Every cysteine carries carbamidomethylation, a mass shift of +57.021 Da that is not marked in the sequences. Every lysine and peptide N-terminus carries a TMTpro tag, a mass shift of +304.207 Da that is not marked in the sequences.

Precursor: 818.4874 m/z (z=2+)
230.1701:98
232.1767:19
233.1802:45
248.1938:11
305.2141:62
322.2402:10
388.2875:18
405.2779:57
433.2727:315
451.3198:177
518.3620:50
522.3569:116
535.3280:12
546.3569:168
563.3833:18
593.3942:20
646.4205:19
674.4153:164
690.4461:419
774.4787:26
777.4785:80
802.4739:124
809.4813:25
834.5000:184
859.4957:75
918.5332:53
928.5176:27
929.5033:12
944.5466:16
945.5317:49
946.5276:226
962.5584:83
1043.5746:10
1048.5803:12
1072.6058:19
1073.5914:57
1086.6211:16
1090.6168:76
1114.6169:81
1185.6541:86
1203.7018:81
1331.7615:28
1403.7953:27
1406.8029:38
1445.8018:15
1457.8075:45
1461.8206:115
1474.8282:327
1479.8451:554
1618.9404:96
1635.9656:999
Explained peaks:
451.3198	y1
522.3569	y2
593.3942	y3
690.4461	y4
777.4785	y5
834.5000	y6
962.5584	y7
1090.6168	y8
1203.7018	y9
433.2727	b1
546.3569	b2
674.4153	b3
802.4739	b4
859.4957	b5
946.5276	b6
1043.5746	b7
1114.6169	b8
1185.6541	b9
944.5466	y7-H2O
945.5317	y7-NH3
1072.6058	y8-H2O
1073.5914	y8-NH3
928.5176	b6-H2O
929.5033	b6-NH3
405.2779	a1
518.3620	a2
646.4205	a3
774.4787	a4
918.5332	a6
1086.6211	a8
809.4813	prec-H2O++
1635.9656	prec
305.2141	cleaved tag
Peptide call: QIQQGSPAAK
Reliability: confident, 99%
Could also be: none
Modified residues: only the fixed ones
Chemical formula: C59[13C]14H124N16[15N]4O21
Share of listed intensity explained: 73%
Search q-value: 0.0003
Protein match: Neuroblast differentiation-associated protein AHNAK-like (LOC103049786, A0A9F3QUL8)
Location: 36-45
Taxon: Python bivittatus
Order taken from the database: none

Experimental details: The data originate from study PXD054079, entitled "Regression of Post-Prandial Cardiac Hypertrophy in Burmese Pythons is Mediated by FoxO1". Organism: Python bivittatus. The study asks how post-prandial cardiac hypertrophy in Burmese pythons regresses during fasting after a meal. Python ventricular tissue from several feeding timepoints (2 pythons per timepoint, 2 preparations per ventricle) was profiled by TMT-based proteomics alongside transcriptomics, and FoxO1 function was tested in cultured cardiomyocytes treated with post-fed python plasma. Conditions of this sample: material: heart ventricle tissue; mixed: pooled feeding timepoints (TMT multiplex). The enzyme used for digestion was trypsin. The experiment used Q Exactive HF-X as its mass spectrometer. Where isotope peaks gave a fragment's charge, it was converted to its singly charged m/z.